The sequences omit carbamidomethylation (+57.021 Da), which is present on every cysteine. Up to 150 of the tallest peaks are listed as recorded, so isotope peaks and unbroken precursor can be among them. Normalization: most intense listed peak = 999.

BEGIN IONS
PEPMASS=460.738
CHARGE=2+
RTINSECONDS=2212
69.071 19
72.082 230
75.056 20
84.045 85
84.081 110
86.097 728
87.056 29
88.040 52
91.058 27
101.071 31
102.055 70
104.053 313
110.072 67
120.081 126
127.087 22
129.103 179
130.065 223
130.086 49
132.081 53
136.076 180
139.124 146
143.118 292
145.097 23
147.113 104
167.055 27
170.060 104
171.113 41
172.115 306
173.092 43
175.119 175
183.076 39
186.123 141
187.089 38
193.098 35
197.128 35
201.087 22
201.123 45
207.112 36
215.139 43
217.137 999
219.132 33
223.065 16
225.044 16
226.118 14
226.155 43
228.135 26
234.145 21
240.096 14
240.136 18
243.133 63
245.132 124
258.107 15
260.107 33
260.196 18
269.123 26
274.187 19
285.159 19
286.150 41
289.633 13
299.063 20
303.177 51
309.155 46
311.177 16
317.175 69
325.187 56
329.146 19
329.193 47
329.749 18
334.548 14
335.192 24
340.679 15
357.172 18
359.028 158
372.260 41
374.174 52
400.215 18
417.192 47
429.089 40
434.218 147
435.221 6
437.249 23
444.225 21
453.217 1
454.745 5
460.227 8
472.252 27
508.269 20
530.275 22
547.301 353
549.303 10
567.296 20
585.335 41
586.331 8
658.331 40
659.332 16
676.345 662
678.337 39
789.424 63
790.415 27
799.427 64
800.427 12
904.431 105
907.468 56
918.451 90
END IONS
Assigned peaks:
84.05: imm. E-H2O
86.10: imm. L/I
101.07: imm. Q
102.06: imm. E
104.05: imm. M
175.12: y1
215.14: int IE-CO
217.14: a2
243.13: int IE
245.13: b2
260.11: int MQ
286.15: y2-NH3
303.18: y2
374.17: b3
417.19: y3-NH3
434.22: y3
435.22: y3 iso1
530.28: y4-NH3
547.30: y4
658.33: y5-H2O
659.33: y5-H2O iso1
676.35: y5
789.42: y6
Peptide matches:
1. MIEIMQR (99%)
Mods: none
Elemental formula: C38H69N11O11S2
Monoisotopic mass: 919.4619 Da
Bond coverage: 6 of 6
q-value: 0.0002
Protein: Small ribosomal subunit protein eS1 (RPS1, P40910)
Position in protein: 168-174
Protein's organism: Candida albicans
Apparently also in the isolation window: EAGINVDVLHTSK [z=3] - y1 147.11, b2 201.09, y2 234.15, b3 258.11, y3 335.19, y4 472.25, y5 585.34, y7 799.43

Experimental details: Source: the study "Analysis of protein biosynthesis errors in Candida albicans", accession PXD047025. The biological source of the sample is Candida albicans. Experimental condition: strain: T0; genotype: wild type; material: cells; medium: YPD; time: exponential phase (OD 1.0-1.5). Cleaved with trypsin. Data acquired on Q Exactive.